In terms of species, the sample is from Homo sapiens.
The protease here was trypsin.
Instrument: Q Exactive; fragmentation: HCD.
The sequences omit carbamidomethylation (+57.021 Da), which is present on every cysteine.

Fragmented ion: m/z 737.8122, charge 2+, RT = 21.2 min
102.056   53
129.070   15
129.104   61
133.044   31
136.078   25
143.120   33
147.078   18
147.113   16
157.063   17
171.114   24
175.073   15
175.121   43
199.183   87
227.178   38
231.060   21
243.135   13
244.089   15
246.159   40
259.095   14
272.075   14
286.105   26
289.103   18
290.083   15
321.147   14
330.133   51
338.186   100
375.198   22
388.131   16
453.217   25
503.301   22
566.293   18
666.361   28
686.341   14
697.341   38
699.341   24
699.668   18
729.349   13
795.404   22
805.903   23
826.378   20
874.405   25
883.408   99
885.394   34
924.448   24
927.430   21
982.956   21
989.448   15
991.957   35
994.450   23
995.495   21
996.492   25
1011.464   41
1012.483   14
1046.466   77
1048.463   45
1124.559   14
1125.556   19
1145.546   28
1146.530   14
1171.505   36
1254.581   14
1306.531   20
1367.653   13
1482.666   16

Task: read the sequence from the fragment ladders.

Precursor m/z 737.8122 at 2+ works out to 1473.610 Da neutral mass.

Beginning at water plus a proton (19.018), read the y ions from the C-terminus:
y1 175.121: +156.103 = R
y2 338.186: +163.065 = Y
y3 453.217: +115.031 = D
y4 566.293: +113.076 = L/I
y5 697.341: +131.048 = M
y6 826.378: +129.037 = E
y7 883.408: +57.030 = G
y8 1011.464: +128.056 = Q
y9 1171.505: +160.041 = C(+57.02)
MH+ exceeds the last y ion by 303.11, corresponding to a gap that this step does not resolve

Sequence with mass gaps: <303.11>CQGEMLDYR. I and L are not distinguished.

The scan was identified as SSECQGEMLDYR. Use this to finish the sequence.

303.11 = SSE (calculated 303.107)
Peptide mass: 1473.586 Da (calculated).

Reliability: firm
Ions assigned:
- y1, 175.121
- y2, 338.186
- y3, 453.217
- y4, 566.293
- y5, 697.341
- y6, 826.378
- y7, 883.408
- y8, 1011.464
- y9, 1171.505
- b2, 175.073
- y8-NH3, 994.450
- b2-H2O, 157.063
- b3-H2O, 286.105
- a2, 147.078
- immonium E, 102.056
- immonium C(cam), 133.044
- immonium Y, 136.078